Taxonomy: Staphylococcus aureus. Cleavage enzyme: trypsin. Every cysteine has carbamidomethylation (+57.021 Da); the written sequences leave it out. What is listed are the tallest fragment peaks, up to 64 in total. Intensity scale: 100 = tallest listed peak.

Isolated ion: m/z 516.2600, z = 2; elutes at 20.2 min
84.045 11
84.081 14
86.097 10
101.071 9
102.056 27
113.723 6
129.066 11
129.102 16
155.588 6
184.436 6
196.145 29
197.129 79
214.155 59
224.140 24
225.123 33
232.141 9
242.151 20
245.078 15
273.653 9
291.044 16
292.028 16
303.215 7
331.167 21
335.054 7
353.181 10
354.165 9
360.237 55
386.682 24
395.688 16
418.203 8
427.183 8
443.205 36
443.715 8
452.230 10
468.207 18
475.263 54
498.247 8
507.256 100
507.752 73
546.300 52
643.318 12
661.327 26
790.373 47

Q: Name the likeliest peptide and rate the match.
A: QIEDAN[Deamidated]GRK (very high, 99%)

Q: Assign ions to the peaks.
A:
- parent-H2O^2, 507.256
- parent-NH3^2, 507.752
- a2, 214.155
- y3, 360.237
- y4, 475.263
- y5, 546.300
- y7, 790.373
- b8^2, 443.205
- b2-NH3, 225.123
- immonium E, 102.056
- y6, 661.327
- b2-H2O, 224.140
- y7-H2O^2, 386.682
- y6^2, 331.167
- b2, 242.151
- b4-H2O, 468.207
- y7^2, 395.688
- y1-H2O, 129.102
- internal-ED, 245.078
- immonium K-NH3, 84.081
- y6-H2O, 643.318
- immonium E-H2O, 84.045
- b3-H2O, 353.181
- y8^2, 452.230
- immonium L/I, 86.097
- y5^2, 273.653
- b3-NH3, 354.165
- a1, 101.071
- y8-NH3^2, 443.715
- y2, 303.215